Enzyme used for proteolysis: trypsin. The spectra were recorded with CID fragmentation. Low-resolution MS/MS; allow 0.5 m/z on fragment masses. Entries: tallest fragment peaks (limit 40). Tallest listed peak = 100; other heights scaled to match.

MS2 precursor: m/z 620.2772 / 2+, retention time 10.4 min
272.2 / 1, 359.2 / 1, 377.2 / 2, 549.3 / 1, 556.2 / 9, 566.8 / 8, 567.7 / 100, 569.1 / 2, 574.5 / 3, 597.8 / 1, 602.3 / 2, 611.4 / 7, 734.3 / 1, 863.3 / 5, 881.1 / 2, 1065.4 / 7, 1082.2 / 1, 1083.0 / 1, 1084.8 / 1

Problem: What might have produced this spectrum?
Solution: [TMT6plex]-ETNC[Carbamidomethyl]ESDR
Confidence: 99%

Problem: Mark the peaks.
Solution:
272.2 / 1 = ?, 359.2 / 1 = ?, 377.2 / 2 = y3, 549.3 / 1 = ?, 556.2 / 9 = b3-H2O, 566.8 / 8 = ?, 567.7 / 100 = ?, 569.1 / 2 = ?, 574.5 / 3 = b3, 597.8 / 1 = ?, 602.3 / 2 = ?, 611.4 / 7 = prec-H2O++, 734.3 / 1 = b4, 863.3 / 5 = ?, 881.1 / 2 = y7, 1065.4 / 7 = b7, 1082.2 / 1 = ?, 1083.0 / 1 = ?, 1084.8 / 1 = ?

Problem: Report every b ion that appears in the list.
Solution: b3, b4 and b7.

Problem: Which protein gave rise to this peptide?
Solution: E3 ubiquitin-protein ligase HUWE1 (Huwe1, Q7TMY8), residues 3358 to 3365.

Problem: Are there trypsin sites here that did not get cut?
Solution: Zero.

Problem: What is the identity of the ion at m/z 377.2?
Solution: m/z 377.2: y3, the last 3 residues (SDR), charge 1+.